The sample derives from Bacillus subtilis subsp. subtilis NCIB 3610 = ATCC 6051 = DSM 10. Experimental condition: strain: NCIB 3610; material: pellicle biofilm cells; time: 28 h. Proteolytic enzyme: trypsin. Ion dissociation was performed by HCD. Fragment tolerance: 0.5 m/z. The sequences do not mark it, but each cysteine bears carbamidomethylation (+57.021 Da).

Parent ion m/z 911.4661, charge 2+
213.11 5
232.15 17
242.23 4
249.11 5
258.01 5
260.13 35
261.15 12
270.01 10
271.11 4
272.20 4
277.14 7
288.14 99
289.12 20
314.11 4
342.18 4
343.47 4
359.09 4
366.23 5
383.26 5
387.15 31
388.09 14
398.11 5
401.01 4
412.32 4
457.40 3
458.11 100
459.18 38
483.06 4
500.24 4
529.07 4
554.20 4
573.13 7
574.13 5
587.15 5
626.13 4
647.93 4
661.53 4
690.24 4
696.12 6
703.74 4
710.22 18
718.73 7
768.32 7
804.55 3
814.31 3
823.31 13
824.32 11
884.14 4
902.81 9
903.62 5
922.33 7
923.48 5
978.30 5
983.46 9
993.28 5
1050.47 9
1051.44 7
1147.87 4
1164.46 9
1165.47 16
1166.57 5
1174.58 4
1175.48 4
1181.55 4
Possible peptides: {"TWVISANGAVIHDPEGR": "99%"}
Modified residues: none
Chemical formula: C80H124N24O25
Precursor error: +0.4 ppm
Backbone bonds with an ion: 12 of 16
Species: Bacillus subtilis
Neutral mass: 1820.918 Da
Residues the ladder does not order: T1-W2, G8-A9, P14-E15, G16-R17
Fragment annotation:
  458.11 y4
  288.14 b2
  459.18 y4 iso1
  260.13 a2
  387.15 b3
  710.22 y6
  232.15 y2
  823.31 y7
  270.01 b2-H2O
  1164.46 y11
  1050.47 y10
  922.33 y8
  573.13 y5
  923.48 y8 iso1
  587.15 b5
  359.09 a3
  500.24 b4